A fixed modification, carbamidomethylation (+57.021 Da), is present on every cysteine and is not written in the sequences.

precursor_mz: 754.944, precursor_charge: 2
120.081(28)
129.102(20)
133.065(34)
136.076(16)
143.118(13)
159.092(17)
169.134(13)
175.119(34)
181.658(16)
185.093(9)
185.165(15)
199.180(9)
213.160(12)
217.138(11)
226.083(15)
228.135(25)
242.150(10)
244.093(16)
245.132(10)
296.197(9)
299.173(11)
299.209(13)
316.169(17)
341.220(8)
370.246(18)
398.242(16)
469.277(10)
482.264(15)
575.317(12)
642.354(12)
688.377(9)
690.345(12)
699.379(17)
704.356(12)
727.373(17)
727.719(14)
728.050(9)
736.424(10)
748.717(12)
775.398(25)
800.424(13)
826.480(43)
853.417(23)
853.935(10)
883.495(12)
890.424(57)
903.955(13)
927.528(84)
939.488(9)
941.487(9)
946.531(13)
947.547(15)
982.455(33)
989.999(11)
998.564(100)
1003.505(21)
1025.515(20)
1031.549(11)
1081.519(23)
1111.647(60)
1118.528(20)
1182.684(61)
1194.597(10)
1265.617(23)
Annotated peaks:
  175.119 y(1)
  826.480 y(8)
  927.528 y(9)
  998.564 y(10)
  1111.647 y(11)
  1182.684 y(12)
  228.135 b(3)
  398.242 b(5)
  143.118 a(2)
  370.246 a(5)
  341.220 internal-LGVA
Likeliest peptide: GLGVALATAPEVAIAR (prob. 0.90)
PTMs: none | Elemental formula: C67H117N19O20 | Calculated monoisotopic mass: 1507.8722 Da | Cleavages seen: 7 of 15 | Protein: Phosphoribosylglycinamide formyltransferase 2 (purT, P95197) | Neutral mass: 1507.873 Da

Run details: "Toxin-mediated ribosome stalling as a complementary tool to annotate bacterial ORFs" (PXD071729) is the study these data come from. Species of origin: Mycobacterium tuberculosis H37Rv. The protease here was trypsin. Acquisition instrument: Orbitrap Eclipse.